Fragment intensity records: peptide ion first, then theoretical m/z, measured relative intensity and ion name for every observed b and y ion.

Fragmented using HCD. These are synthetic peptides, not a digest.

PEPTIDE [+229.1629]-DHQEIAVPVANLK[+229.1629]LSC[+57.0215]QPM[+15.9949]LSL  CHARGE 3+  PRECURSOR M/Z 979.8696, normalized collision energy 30
1181.651	999 = b17++
462.243	924 = b6++
1022.547	649 = b7
576.306	524 = y5
937.549	475 = b13++
426.724	375 = b5++
511.777	300 = b7++
923.478	300 = b6
994.091	300 = b14++
370.182	250 = b4++
1037.607	200 = b15++
1117.622	200 = b16++
958.531	125 = y15++
739.357	100 = b4
345.197	75 = b1
610.315	75 = b3
219.134	50 = y2
482.256	50 = b2
560.303	50 = b8++
645.356	50 = b10++
758.920	50 = b12++
1303.695	50 = b19++
305.661	25 = b3++
609.838	25 = b9++
702.378	25 = b11++
1218.668	25 = b9
1289.705	25 = b10

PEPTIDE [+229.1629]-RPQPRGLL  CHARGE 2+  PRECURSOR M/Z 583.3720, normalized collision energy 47
780.473	999 = y7
386.271	380 = b1
555.361	330 = y5
483.324	240 = b2
432.772	150 = b5++
132.102	140 = y1
708.435	100 = b4
611.383	80 = b3
245.186	70 = y2

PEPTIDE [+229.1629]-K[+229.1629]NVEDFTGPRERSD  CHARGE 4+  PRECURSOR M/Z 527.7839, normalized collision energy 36
522.808	999 = b5++
532.760	490 = y9++
596.342	140 = b6++
465.295	110 = b4++
400.773	80 = b3++
351.239	60 = b2++
294.218	50 = b1++
590.273	40 = y10++
675.377	40 = b8++
761.350	40 = y13++
377.178	30 = y3
506.221	30 = y4
646.866	30 = b7++
654.794	30 = y11++
134.045	20 = y1
221.077	20 = y2
408.702	20 = y7++
534.972	20 = b10+++
577.986	20 = b11+++
704.329	20 = y12++
380.191	10 = y6++

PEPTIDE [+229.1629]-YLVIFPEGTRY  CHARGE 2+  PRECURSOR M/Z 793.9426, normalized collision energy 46
393.234	999 = b1
506.318	909 = b2
605.386	699 = b3
496.251	260 = y4
718.470	240 = b4
722.347	90 = y6
338.182	70 = y2
865.539	50 = b5
1194.652	50 = y10
869.415	40 = y7
982.499	40 = y8
1081.568	40 = y9
439.230	20 = y3
625.294	20 = y5
182.081	10 = y1

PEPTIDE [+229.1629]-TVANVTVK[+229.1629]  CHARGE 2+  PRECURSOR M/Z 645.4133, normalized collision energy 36
376.276	999 = y1
576.392	889 = y3
331.218	829 = b1
860.540	769 = y6
430.286	729 = b2
615.366	729 = b4
714.435	589 = b5
501.323	519 = b3
815.482	509 = b6
789.503	500 = y5
959.609	500 = y7
475.344	440 = y2
675.460	340 = y4
914.551	260 = b7

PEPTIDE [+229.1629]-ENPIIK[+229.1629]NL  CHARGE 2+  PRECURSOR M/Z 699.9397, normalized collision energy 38
359.213	999 = b1
473.256	862 = b2
926.624	607 = y6
603.403	568 = y3
683.393	529 = b4
634.392	431 = b7++
796.477	411 = b5
716.487	392 = y4
577.371	353 = b6++
1040.667	215 = y7
570.308	196 = b3
829.571	78 = y5

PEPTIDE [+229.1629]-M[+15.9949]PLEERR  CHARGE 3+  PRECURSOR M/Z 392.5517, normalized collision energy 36
230.635	999 = y3++
400.225	589 = y6++
175.119	519 = y1
166.114	470 = y2++
377.206	250 = b1
331.220	90 = y2
799.442	80 = y6
589.305	70 = y4
460.263	50 = y3
295.156	40 = y4++
351.698	30 = y5++
702.389	30 = y5
474.258	10 = b2